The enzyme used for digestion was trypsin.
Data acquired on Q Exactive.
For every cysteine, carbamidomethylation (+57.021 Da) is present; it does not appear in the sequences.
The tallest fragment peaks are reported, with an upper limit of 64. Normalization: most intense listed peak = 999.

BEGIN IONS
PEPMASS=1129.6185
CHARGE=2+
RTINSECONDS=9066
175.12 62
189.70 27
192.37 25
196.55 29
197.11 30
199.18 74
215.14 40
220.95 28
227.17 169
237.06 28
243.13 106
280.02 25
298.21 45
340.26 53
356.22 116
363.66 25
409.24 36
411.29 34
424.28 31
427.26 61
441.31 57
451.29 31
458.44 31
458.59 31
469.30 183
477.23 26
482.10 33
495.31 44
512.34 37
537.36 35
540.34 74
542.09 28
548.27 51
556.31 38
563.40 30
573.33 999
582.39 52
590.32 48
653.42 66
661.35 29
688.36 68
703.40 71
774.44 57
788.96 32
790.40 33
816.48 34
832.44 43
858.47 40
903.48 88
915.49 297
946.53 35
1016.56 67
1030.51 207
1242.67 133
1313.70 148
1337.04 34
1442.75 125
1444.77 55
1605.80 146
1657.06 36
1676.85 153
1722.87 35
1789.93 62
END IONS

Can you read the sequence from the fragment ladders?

Neutral mass 2257.222 Da (precursor m/z 1129.6185, 2+).

The y series goes from the C-terminus, and its starting value is water plus a proton (19.018):
y1 175.12: +156.10 = R
y(n) 573.33: +398.21 = an unresolved gap
y(n) 688.36: +115.03 = D
y(n) 858.47: +170.11 = a gap, perhaps A + V, or G + L/I
y(n) 915.49: +57.02 = G
y(n) 1030.51: +115.02 = D
y(n) 1242.67: +212.16 = a gap, perhaps L/I + V
y(n) 1313.70: +71.03 = A
y(n) 1442.75: +129.05 = E
y(n) 1605.80: +163.05 = Y
y(n) 1676.85: +71.05 = A
y(n) 1789.93: +113.08 = L/I
From the last y ion to the whole peptide (MH+): 468.30 = an unresolved gap

The b-ion series, read from the N-terminus, with a start of 1.007 (one proton):
b2 227.17: +226.16 = a gap consistent with L/I + L/I
b3 340.26: +113.09 = L/I
b4 469.30: +129.04 = E
b5 582.39: +113.09 = L/I
b6 653.42: +71.03 = A
b7 816.48: +163.06 = Y
b9 1016.56: +200.08 = a gap, perhaps A + E

Sequence with mass gaps: [226.16]LELAYEA[212.16]DG[170.11]D[398.21]R. Mass does not tell L from I, so L stands for either.

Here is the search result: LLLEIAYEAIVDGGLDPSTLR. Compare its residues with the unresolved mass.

LL accounts for the 226.16 gap (calc. 226.168).
IV accounts for the 212.16 gap (calc. 212.152).
GL accounts for the 170.11 gap (calc. 170.106).
PSTL accounts for the 398.21 gap (calc. 398.217).
Whole peptide: calculated 2257.221 Da, measured 2257.222.

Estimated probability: 99%
What each peak is: 175.12 -> y1 | 199.18 -> a2 | 215.14 -> internal-TL | 227.17 -> b2 | 243.13 -> internal-LE | 340.26 -> b3 | 356.22 -> internal-LLE | 427.26 -> internal-LEIA | 441.31 -> a4 | 451.29 -> b4-H2O | 469.30 -> b4 | 477.23 -> internal-EIAY | 556.31 -> y5-NH3 | 573.33 -> y5 | 582.39 -> b5 | 653.42 -> b6 | 688.36 -> y6 | 816.48 -> b7 | 858.47 -> y8 | 915.49 -> y9 | 1016.56 -> b9 | 1030.51 -> y10 | 1242.67 -> y12 | 1313.70 -> y13 | 1442.75 -> y14 | 1605.80 -> y15 | 1676.85 -> y16 | 1789.93 -> y17